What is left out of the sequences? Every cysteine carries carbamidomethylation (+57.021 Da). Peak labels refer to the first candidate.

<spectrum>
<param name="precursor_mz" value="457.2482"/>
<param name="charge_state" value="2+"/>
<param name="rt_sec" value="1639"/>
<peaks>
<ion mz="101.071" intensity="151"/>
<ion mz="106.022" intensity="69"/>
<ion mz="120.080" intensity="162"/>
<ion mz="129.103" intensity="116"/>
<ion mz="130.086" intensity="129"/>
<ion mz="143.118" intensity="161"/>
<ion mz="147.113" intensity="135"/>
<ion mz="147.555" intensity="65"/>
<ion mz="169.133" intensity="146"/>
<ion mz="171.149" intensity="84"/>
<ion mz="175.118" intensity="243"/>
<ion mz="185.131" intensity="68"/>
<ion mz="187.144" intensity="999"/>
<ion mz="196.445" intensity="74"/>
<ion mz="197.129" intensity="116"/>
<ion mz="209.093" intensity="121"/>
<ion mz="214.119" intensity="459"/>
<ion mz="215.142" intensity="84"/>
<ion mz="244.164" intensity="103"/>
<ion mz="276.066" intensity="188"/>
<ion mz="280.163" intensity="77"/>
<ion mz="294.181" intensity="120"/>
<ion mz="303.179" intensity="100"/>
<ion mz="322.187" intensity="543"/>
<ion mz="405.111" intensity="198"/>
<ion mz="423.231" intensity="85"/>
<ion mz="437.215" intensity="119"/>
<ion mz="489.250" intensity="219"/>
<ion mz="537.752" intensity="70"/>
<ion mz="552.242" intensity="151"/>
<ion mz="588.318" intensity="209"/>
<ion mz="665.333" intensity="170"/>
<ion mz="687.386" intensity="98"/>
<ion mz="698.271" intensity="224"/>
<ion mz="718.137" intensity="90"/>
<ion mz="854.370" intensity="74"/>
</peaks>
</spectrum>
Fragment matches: 175.118 is y1, 303.179 is y2, 489.250 is y3, 588.318 is y4, 687.386 is y5, 209.093 is b2-18, 101.071 is Imm-Q
Proposed sequence: EPVVWQR (0.99)
Molecular formula: C42H64N12O11
Mass error: +0.1 ppm
Species: Mycobacterium tuberculosis
Precursor neutral mass: 912.482 Da

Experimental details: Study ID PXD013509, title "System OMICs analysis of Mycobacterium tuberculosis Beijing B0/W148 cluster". Organism(s): Mycobacterium tuberculosis. Sample details: material: cells; medium: Middlebrook 7H9 with OADC; extract: whole-cell lysate, in-gel trypsin digest. Cleavage enzyme: trypsin. For these measurements the instrument was Q Exactive.